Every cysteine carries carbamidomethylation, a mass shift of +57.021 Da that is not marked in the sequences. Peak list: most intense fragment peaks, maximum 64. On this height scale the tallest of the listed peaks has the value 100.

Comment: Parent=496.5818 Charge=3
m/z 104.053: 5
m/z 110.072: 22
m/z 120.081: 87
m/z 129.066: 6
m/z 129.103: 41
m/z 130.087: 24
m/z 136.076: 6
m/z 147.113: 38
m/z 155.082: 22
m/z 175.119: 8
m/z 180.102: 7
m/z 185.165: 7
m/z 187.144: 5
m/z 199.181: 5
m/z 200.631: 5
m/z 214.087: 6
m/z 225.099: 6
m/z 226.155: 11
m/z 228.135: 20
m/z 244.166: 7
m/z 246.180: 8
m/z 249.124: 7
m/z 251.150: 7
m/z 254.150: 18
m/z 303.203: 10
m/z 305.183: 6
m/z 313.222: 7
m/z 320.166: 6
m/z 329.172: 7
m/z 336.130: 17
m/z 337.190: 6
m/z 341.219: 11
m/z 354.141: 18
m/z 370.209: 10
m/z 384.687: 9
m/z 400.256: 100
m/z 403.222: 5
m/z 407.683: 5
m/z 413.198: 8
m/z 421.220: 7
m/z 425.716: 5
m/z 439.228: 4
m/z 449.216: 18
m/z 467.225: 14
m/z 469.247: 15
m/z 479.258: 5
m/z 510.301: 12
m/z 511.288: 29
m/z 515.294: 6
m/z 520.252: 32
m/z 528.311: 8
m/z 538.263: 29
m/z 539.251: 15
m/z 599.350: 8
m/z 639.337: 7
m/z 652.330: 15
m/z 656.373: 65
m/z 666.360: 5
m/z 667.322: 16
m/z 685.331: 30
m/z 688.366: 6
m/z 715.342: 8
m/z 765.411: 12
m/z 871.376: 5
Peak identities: y1 (147.11) | y2 (246.18) | y3 (303.20) | y4 (400.26) | y4++ (200.63) | y5 (528.31) | y6 (599.35) | y7 (656.37) | b3 (354.14) | b4 (467.23) | b5 (538.26) | b6 (685.33) | y1-H2O (129.10) | y1-NH3 (130.09) | y5-NH3 (511.29) | b3-H2O (336.13) | b4-H2O (449.22) | b5-H2O (520.25) | b6-H2O (667.32) | b7-H2O++ (407.68) | b8-H2O (871.38) | a4 (439.23) | int. GA (129.07) | int. PG (155.08) | int. SH (225.10) | int. HL (251.15) | int. PGV (254.15) | M immonium (104.05) | H immonium (110.07) | F immonium (120.08)
Leading candidate: ESHLAFM(+15.99)GAQPGVK
Confidence: 0.99
Modifications: oxidation on M7; Theoretical neutral mass: 1486.7238 Da; Intensity explained: 71%; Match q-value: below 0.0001; From protein: YCII-related protein (Pden_2000, A1B3J8); Protein positions: 24-37; Order not shown by the fragments: E1-H3

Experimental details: Organism of origin: Paracoccus denitrificans PD1222. Conditions of this sample: strain: PD1222; material: cells; time: mid-exponential phase; extract: SDS lysate, tryptic peptides (SP3). Proteolysis: trypsin. Mass spectrometer: Q Exactive.